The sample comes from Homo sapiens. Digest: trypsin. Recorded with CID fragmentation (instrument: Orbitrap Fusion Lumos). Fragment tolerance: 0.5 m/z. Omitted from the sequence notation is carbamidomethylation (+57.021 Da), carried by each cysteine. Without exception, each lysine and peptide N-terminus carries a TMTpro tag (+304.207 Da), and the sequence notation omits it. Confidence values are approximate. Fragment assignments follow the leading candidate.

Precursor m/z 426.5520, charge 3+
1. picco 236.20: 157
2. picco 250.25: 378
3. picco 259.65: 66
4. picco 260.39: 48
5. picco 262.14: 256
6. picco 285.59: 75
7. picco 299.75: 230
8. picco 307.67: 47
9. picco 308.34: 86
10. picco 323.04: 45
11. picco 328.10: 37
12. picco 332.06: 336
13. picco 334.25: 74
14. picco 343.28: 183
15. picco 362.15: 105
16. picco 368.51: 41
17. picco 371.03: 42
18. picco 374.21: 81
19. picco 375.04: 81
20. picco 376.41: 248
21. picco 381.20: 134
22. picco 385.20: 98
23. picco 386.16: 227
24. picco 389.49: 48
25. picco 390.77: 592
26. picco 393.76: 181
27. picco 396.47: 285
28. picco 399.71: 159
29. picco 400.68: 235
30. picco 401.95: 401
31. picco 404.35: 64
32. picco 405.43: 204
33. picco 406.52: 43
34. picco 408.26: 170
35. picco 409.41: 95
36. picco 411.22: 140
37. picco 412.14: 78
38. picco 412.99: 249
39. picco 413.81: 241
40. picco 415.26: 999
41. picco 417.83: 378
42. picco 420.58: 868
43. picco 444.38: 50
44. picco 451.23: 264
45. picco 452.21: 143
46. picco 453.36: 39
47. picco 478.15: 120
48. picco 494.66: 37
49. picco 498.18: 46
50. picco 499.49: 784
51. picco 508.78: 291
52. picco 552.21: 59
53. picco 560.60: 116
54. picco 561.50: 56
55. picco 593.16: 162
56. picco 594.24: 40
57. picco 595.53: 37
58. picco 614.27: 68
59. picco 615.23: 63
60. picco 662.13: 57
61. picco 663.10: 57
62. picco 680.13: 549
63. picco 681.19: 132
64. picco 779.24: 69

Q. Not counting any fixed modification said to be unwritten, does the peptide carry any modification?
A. No, there is none to report.

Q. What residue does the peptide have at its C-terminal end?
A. Arginine, R.

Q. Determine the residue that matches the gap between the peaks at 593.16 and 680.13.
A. That is a gap of 86.97, so it matches serine (S) (residue mass 87.03).

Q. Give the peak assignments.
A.
m/z 262.14: y2
m/z 478.15: y4
m/z 593.16: y5
m/z 680.13: y6
m/z 779.24: y7
m/z 362.15: b1
m/z 250.25: b2++
m/z 299.75: b3++
m/z 343.28: b4++
m/z 400.68: b5++
m/z 444.38: b6++
m/z 508.78: b7++
m/z 552.21: b8++
m/z 420.58: prec-H2O+++
m/z 594.24: y5 isotope
m/z 681.19: y6 isotope

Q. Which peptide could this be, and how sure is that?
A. GHVSDSESR, probability 99%